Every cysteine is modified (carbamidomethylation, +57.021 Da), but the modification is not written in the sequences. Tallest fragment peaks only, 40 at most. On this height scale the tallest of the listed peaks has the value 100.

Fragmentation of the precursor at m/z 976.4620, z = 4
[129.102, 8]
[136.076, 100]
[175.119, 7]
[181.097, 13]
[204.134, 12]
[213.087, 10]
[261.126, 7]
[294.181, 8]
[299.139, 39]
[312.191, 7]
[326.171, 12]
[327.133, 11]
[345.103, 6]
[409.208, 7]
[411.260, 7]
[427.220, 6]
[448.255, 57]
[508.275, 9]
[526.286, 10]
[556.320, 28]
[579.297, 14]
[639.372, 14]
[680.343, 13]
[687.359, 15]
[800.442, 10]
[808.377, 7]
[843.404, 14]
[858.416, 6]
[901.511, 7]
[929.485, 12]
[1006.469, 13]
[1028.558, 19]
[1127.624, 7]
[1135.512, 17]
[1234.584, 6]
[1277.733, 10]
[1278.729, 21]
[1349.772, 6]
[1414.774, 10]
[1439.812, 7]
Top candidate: YYPDITVIVADDSKEPLEINDDYVEYYTMPFGK
Match probability: 0.90
Next best: -
Molecular formula: C180H260N36O59S | Matched intensity: 61% | Backbone bonds with an ion: 9 of 32 | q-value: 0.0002 | Species: Mus musculus | Order not shown by the fragments: P3-Y23, P30-F31, G32-K33
Fragment assignments:
204.134  y2
448.255  y4
579.297  y5
680.343  y6
843.404  y7
1006.469  y8
1135.512  y9
1234.584  y10
327.133  b2
129.102  y1-H2O
299.139  a2
213.087  internal-PD
326.171  internal-PDI
345.103  internal-NDD
427.220  internal-PDIT
526.286  internal-PDITV
639.372  internal-PDITVI
136.076  Imm-Y

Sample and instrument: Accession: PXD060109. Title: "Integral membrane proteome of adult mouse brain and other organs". The material is from Mus musculus. Sample details: genotype: wild type; material: intestine; extract: integral membrane fraction (carbonate-extracted); time: adult. The sample was digested using trypsin.